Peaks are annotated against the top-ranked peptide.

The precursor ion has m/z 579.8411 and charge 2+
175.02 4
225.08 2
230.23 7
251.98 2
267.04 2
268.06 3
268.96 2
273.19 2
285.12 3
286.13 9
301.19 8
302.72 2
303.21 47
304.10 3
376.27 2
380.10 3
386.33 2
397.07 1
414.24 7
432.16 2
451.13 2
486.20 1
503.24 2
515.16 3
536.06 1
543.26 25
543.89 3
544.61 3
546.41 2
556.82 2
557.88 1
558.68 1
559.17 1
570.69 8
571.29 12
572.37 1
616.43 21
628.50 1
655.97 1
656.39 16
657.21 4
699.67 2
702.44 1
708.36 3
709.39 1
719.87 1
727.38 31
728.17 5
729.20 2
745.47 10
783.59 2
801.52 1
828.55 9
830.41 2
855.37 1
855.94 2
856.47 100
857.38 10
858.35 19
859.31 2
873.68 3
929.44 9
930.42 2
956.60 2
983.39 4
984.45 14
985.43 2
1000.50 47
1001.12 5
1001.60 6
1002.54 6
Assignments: y1 at 175.02; y2 at 303.21; y4 at 503.24; y5 at 616.43; y6 at 745.47; y7 at 858.35; b1 at 301.19; b3 at 543.26; b4 at 656.39; b5 at 727.38; b6 at 856.47; b7 at 984.45; y2-H2O at 285.12; y2-NH3 at 286.13; a1 at 273.19; a6 at 828.55; prec-H2O++ at 570.69; b4 isotope at 657.21; b6 isotope at 857.38; y7 isotope at 859.31; b7 isotope at 985.43
Peptide call: (+229.16)-ALELAEQR
Estimated probability: 0.99
Modified residues: a TMT 6/10/11-plex tag on the N-terminus
Elemental formula: C47[13C]4H88N13[15N]O16
Calculated monoisotopic mass: 1157.6607 Da
Share of listed intensity explained: 66%
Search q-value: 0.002
Taxon: Escherichia coli
Cleavage: one end was not made by the enzyme
Order not fixed by the main ion series: none

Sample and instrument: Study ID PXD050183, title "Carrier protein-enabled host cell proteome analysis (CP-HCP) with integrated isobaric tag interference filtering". Sample source (organism): Escherichia coli. DH5-alpha E. coli grown in LB, lysed, trypsin-digested, TMT-labelled and multiplexed with varying carrier proteome and BSA; analysed on Orbitrap Fusion by data-dependent MS2 or SPS-MS3 with real-time search. Conditions of this sample: strain: DH5-alpha; material: cell lysate digest; medium: LB broth. The protease used was trypsin. MS2 spectra: CID, acquired on Orbitrap Fusion. Fragments were measured at unit resolution, so match them within 0.5 m/z.